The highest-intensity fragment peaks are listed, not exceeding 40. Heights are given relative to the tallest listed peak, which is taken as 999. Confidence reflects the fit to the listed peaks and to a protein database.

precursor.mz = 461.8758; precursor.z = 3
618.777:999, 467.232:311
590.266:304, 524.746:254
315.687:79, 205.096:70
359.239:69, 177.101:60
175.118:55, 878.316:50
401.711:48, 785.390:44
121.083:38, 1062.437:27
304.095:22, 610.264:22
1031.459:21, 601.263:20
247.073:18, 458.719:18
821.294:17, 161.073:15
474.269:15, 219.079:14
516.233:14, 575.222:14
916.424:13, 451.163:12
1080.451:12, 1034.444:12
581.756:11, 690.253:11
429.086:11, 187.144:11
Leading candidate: FGMDMGDRDIAR (0.99)
PTMs: none | Chemical formula: C56H90N18O19S2 | Share of listed intensity explained: 91% | Bonds covered: 9 of 11 | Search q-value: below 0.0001 | Protein: L-glyceraldehyde 3-phosphate reductase (gpr2, A0A0D8FTV8) | Position in protein: 80-91 | Observed mass: 1382.606 Da | Residues the ladder does not order: G6-D7, I10-A11
Annotation:
618.777:999 (y11++), 467.232:311 (y8++)
590.266:304 (y10++), 524.746:254 (y9++)
315.687:79 (y5++), 205.096:70 (b2)
359.239:69 (y3), 177.101:60 (a2)
175.118:55 (y1), 878.316:50 (?)
401.711:48 (y7++), 785.390:44 (y7-NH3)
121.083:38 (?), 1062.437:27 (?)
304.095:22 (internal-GMD), 610.264:22 (y11-NH3++)
1031.459:21 (y9-NH3), 601.263:20 (?)
247.073:18 (internal-MD), 458.719:18 (y8-NH3++)
821.294:17 (?), 161.073:15 (?)
474.269:15 (y4), 219.079:14 (internal-MD-CO)
516.233:14 (y9-NH3++), 575.222:14 (?)
916.424:13 (y8-NH3), 451.163:12 (b4)
1080.451:12 (?), 1034.444:12 (?)
581.756:11 (y10-NH3++), 690.253:11 (?)
429.086:11 (?), 187.144:11 (?)

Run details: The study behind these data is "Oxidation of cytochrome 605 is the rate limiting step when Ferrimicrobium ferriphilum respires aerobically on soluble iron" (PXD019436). The biological source of the sample is Ferrimicrobium acidiphilum DSM 19497. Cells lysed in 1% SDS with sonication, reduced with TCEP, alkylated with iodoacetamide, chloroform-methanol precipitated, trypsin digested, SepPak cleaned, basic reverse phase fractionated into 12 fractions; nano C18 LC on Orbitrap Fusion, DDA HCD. Sample details: strain: DSM 19497; material: cells. Enzyme used for proteolysis: trypsin. Data were collected with HCD fragmentation on Orbitrap Fusion.